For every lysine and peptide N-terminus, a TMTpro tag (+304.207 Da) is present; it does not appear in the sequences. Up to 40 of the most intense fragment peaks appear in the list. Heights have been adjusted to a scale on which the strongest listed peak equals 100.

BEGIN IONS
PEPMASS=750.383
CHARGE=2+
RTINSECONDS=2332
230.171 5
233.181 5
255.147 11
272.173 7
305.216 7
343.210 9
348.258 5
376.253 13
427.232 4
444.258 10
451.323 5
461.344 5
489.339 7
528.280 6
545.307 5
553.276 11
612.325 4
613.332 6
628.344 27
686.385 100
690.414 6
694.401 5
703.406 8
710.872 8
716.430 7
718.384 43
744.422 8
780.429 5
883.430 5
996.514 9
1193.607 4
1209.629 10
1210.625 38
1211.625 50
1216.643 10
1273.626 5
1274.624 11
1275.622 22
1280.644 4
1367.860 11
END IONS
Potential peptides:
#1 ALGM(+15.99)DM(+15.99)TTAPR - 99%
Elemental formula: C55[13C]7H107N15[15N]2O21S2
Theoretical neutral mass: 1498.7444 Da
Intensity explained: 32%
Taxon: Mus musculus
Neutral mass: 1498.751 Da
Fragment ions:
- 255.147: y2-NH3+
- 272.173: y2+
- 305.216: tag ion
- 343.210: y3+
- 348.258: a1+
- 376.253: b1+
- 427.232: y4-NH3+
- 444.258: y4+
- 461.344: a2+
- 489.339: b2+
- 528.280: y5-NH3+
- 545.307: y5+
- 628.344: y6-CH4SO+
- 718.384: p-CH4SO++
- 744.422: b5-CH4SO+

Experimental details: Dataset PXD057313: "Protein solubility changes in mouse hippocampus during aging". The sample was sourced from Mus musculus. The sample: run type: fraction series; material: hippocampus; fraction: 40. The proteins had been digested by trypsin. MS2 spectra: HCD, acquired on Orbitrap Exploris 480.